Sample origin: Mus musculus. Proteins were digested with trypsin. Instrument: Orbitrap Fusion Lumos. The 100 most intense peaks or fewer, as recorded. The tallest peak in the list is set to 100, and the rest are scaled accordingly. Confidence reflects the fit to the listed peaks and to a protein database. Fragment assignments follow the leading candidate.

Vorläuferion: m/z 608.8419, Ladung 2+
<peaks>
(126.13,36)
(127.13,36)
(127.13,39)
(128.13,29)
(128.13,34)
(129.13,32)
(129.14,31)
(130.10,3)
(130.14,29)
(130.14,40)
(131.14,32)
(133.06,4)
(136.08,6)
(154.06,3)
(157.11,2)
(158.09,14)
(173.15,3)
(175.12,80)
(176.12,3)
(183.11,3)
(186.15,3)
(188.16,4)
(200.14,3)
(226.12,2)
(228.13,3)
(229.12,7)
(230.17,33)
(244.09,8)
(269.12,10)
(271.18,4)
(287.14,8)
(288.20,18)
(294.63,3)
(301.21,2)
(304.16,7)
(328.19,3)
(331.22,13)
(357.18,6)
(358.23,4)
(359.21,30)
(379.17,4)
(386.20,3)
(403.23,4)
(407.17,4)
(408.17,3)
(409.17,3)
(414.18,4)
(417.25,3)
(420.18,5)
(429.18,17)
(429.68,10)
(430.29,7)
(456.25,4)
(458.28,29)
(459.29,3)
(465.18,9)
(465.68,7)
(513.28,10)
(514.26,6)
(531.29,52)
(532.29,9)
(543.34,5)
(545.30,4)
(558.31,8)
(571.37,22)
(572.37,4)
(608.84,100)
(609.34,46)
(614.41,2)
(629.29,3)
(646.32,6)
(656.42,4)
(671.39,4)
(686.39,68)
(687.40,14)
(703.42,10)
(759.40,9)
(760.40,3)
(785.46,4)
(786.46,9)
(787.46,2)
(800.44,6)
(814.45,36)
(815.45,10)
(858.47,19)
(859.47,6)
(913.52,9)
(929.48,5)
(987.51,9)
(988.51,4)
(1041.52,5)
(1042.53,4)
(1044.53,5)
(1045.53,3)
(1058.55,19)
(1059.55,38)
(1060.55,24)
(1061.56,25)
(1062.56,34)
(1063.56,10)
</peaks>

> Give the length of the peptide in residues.
Residue count: 8.

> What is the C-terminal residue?
Arginine, symbol R.

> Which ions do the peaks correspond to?
175.12 is y1, 304.16 is y2, 403.23 is y3, 531.29 is y4, 646.32 is y5, 759.40 is y6, 858.47 is y7, 359.21 is b1, 458.28 is b2, 571.37 is b3, 686.39 is b4, 814.45 is b5, 913.52 is b6, 157.11 is y1-H2O, 158.09 is y1-NH3, 287.14 is y2-NH3, 386.20 is y3-NH3, 513.28 is y4-H2O, 514.26 is y4-NH3, 629.29 is y5-NH3, 331.22 is a1, 430.29 is a2, 786.46 is a5, 608.84 is prec^2, 200.14 is internal QV-CO, 228.13 is internal QV, 229.12 is internal LD, 244.09 is internal DQ, 328.19 is internal VLD, 357.18 is internal LDQ, 456.25 is internal VLDQ, 230.17 is cleaved tag, 126.13 is tag reporter, 127.13 is tag reporter, 127.13 is tag reporter, 128.13 is tag reporter, 128.13 is tag reporter, 129.13 is tag reporter, 129.14 is tag reporter, 130.14 is tag reporter, 130.14 is tag reporter, 131.14 is tag reporter, 176.12 is y1 iso1, 459.29 is b2 iso1, 532.29 is y4 iso1, 572.37 is b3 iso1, 609.34 is prec^2 iso1, 687.40 is b4 iso1, 760.40 is y6 iso1, 787.46 is a5 iso1, 815.45 is b5 iso1, 859.47 is y7 iso1

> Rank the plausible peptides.
* (tmt)-EVLDQVER (99%)

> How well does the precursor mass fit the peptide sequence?
That is an error of +2.5 ppm, since the calculated m/z is 608.8404.